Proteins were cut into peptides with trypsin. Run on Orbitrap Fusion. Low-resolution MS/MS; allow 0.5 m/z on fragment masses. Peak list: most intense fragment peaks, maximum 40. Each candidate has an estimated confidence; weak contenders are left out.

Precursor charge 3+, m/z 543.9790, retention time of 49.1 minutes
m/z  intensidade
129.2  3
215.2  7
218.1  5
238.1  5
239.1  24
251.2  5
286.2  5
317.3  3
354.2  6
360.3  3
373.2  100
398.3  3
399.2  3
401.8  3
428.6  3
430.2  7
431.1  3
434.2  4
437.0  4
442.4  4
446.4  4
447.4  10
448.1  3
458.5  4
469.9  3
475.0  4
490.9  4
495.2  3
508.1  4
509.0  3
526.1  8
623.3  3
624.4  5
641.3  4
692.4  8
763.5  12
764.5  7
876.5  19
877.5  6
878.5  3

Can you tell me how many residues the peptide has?
16 residues.

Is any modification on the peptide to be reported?
No, none to report.

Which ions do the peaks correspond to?
218.1 is y2 +AK | 317.3 is y3 +V | 430.2 is y4 +L | 692.4 is y6 +DF | 763.5 is y7 +A | 876.5 is y8 +L | 495.2 is y9²⁺ +I | 641.3 is b7 | 434.2 is b9²⁺ +IL | 469.9 is b10²⁺ +A | 623.3 is b7-H2O | 764.5 is y7 M+1 | 877.5 is y8 M+1

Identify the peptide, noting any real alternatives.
{"ELLGGNGILADFLVAK": "very strong"}

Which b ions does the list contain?
b7, b9 and b10.

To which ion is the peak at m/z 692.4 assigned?
m/z 692.4 = y6; the last 6 residues (DFLVAK), charge 1+.

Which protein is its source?
Acyl-coenzyme A oxidase 4, peroxisomal (ACX4, Q96329), residues 381 to 396 (other genes whose proteins hold it: 3).